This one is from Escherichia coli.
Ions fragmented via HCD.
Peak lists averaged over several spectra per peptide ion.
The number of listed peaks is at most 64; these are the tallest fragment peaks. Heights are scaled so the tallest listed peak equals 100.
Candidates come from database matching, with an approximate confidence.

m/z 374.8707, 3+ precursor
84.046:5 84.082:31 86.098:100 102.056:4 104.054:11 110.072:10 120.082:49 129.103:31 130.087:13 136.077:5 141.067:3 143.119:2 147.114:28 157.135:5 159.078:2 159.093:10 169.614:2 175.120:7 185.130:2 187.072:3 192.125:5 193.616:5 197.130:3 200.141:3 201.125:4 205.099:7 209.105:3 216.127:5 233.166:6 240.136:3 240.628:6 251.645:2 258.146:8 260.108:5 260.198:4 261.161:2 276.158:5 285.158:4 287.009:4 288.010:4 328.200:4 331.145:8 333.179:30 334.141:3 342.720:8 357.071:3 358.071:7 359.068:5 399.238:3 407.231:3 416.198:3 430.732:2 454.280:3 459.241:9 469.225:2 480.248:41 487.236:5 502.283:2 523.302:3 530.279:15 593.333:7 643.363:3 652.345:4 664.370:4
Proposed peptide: AKGAMALFGEK
Est. probability: 99%
Calculated mass: 1121.5903 Da; Intensity explained: 78%; Backbone bonds with an ion: 8 of 10; Source protein: Alanine--tRNA ligase (alaS, P00957); Location: 638-648; Taxon: Escherichia coli; Order not shown by the fragments: A1-K2, G3-A4
Annotation:
ion	m/z
y1 +K	147.114
y2 +E	276.158
y3 +G	333.179
y4 +F	480.248
y4(2+)	240.628
y5 +L	593.333
y6 +A	664.370
b2 +AK	200.141
b4 +GA	328.200
b5 +M	459.241
b6 +A	530.279
b7 +L	643.363
y1-18	129.103
y1-17	130.087
y2-18	258.146
b3-17	240.136
b3-18(2+)	120.082
a6	502.283
internal AL-28	157.135
internal GE-28	159.078
internal AL	185.130
internal GE	187.072
internal FG	205.099
internal LF-28	233.166
internal GAM	260.108
internal LF	261.161
internal GAMA	331.145
internal FGE	334.141
imm(E-18)	84.046
imm(K-17)	84.082
imm(L/I)	86.098
imm(E)	102.056
imm(M)	104.054